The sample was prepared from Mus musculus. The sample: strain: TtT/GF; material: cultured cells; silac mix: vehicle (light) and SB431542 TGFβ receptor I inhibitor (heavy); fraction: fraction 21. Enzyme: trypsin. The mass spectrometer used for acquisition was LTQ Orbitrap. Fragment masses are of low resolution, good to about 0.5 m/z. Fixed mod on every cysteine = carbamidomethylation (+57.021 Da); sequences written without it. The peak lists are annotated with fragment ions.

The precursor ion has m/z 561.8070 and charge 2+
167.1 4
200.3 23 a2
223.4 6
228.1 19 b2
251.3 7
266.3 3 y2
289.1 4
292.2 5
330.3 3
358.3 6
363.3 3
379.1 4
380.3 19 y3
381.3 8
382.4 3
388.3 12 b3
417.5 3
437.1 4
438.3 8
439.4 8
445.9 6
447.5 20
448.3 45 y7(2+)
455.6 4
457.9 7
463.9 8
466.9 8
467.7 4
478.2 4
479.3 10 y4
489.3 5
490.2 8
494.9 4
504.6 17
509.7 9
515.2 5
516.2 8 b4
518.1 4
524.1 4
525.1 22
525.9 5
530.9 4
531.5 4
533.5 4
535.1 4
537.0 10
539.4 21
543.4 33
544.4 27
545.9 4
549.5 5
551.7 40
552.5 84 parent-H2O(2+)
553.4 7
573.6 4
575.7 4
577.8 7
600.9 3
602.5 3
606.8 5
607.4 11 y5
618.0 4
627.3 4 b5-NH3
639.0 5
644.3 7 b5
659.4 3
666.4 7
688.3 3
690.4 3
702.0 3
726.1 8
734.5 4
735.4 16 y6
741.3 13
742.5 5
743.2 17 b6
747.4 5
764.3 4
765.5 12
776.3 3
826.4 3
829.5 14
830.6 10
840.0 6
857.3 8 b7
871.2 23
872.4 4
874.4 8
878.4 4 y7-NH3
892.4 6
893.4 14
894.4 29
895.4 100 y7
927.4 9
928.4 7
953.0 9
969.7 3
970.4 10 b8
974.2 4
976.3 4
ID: NICQQVNIK[Label:13C(6)]
Confidence in the match: almost certain
Next best: none in contention
PTMs: a heavy SILAC label on K9 | Molecular formula: C40[13C]6H81N15O15S | Error: +3.2 ppm | Bond coverage: 7 of 8 | Protein: Eukaryotic translation initiation factor 3 subunit A (Eif3a, P23116) | Position in protein: 76-84 | Organism: Mus musculus | Precursor neutral mass: 1121.599 Da | Order not fixed by the main ion series: N1-I2